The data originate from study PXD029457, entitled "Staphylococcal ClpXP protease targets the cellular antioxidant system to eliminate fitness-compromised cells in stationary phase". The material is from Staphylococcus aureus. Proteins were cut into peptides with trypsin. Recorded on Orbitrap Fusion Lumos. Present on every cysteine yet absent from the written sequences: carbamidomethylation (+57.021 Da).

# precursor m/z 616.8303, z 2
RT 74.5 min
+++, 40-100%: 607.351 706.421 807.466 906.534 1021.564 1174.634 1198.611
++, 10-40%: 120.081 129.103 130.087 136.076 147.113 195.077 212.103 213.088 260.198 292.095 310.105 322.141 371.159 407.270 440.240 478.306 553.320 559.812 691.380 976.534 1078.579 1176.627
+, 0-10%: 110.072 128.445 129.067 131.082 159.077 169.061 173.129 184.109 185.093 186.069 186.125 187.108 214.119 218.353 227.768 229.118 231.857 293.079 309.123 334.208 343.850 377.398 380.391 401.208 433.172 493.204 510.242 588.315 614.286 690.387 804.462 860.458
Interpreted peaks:
807.47  y7
706.42  y6
906.53  y8
607.35  y5
1021.56  y9
212.10  b2
407.27  y3
478.31  y4
310.11  b3-NH3
213.09  int PD
260.20  y2
559.81  y10(2+)
147.11  y1
130.09  y1-NH3
120.08  immonium F
195.08  b2-NH3
129.10  y1-H2O
184.11  a2
401.21  int TVEA
229.12  int VE
309.12  b3-H2O
185.09  int PD-CO
Rank 1: NPDVTVEAFLK, almost certain, 99%
Molecular formula: C56H89N13O18
Theoretical neutral mass: 1231.6449 Da
Precursor error: +1.0 ppm
Bonds covered: 10 of 10
Protein match: Elongation factor Ts (tsf, P64054)
Residues: 249-259
Measured neutral mass: 1231.646 Da
Residues whose order the peaks leave open: none